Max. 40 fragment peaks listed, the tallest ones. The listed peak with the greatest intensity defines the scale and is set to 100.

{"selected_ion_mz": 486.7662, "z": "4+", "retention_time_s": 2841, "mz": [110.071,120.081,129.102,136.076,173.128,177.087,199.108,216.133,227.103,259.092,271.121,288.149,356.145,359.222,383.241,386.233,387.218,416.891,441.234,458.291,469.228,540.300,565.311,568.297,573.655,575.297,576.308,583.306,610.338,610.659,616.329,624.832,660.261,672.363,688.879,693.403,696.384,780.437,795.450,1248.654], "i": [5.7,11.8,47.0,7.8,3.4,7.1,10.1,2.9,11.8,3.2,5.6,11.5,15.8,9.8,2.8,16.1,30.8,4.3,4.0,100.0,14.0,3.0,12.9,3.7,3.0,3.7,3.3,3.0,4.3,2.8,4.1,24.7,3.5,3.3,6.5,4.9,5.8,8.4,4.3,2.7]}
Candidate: PEELVKPEELSKYRQV [99%]
Modified residues: none | Chemical formula: C87H142N22O28 | Error: -0.4 ppm | Matched intensity: 34% | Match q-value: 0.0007 | From protein: Pre-mRNA-processing factor 19 (PRPF19, Q9UMS4) | Residues: 195-210 | Measured neutral mass: 1943.036 Da | Order taken from the database: E8-L10, Y13-V16
What each peak is:
136.076 → imm Y
199.108 → a2
227.103 → b2
356.145 → b3
416.891 → y10+++
441.234 → a4
469.228 → b4
540.300 → a5
565.311 → y4
568.297 → b5
576.308 → y9++
616.329 → y15+++
624.832 → y10++
688.879 → y11++
693.403 → y5
696.384 → b6
780.437 → y6
1248.654 → y10

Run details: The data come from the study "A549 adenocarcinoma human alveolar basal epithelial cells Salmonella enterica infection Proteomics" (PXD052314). Species listed for the study: Escherichia coli and Homo sapiens. Recorded for this sample: strain: A549; material: cells. No protease was used to prepare these peptides. The fragmentation method was HCD, and the measurements were made on Orbitrap Exploris 480.